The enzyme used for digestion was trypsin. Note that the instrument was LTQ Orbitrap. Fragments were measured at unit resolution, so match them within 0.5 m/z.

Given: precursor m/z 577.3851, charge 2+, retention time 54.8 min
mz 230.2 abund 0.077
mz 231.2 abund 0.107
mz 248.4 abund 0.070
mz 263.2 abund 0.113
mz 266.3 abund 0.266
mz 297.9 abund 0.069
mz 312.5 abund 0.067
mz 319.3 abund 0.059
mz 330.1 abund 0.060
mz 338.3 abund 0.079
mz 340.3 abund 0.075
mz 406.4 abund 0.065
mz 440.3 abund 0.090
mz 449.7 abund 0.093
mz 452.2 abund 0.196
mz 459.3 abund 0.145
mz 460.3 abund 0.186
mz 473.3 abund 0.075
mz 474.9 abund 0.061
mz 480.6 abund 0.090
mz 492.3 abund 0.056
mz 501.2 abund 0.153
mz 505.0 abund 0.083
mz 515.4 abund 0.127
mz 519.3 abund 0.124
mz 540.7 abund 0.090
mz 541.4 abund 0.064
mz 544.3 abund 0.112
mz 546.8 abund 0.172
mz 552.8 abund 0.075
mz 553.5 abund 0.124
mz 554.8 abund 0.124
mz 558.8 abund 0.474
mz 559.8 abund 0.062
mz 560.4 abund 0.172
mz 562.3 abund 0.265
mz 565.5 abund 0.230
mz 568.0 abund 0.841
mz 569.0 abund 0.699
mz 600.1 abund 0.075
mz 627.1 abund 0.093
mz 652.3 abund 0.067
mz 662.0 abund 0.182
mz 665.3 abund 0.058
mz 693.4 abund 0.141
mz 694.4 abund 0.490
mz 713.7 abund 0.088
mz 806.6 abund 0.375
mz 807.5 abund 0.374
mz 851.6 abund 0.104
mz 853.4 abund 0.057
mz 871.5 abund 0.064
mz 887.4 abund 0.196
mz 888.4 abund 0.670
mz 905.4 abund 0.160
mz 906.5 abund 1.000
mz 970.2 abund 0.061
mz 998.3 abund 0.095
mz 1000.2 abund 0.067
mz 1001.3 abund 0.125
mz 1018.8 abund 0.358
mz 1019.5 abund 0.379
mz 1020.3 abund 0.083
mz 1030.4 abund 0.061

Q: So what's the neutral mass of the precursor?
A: A neutral mass of 1152.756 Da follows from (m/z − 1.00728) × 2.

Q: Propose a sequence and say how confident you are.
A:
1. K[+6.0201]LVILEGELK[+6.0201] | 0.99

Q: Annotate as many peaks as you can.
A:
906.5 y8
568.0 prec-H2O++
888.4 b8
694.4 y6
1019.5 y9
266.3 y2
452.2 y4
460.3 b4
501.2 b9++ or y9-H2O++
231.2 b2-NH3
1020.3 y9 iso1
230.2 b2-H2O
871.5 b8-NH3
330.1 b3-NH3
319.3 a3

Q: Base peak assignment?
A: m/z 906.5 is labelled y8, which refers to the last 8 residues (VILEGELK), charge 1+.

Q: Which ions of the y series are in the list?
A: y2, y4, y6, y8 and y9.

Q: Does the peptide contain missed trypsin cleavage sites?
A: There are none.

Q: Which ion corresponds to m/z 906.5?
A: m/z: 906.5 | Ion: y8 | Description: the last 8 residues (VILEGELK), charge 1+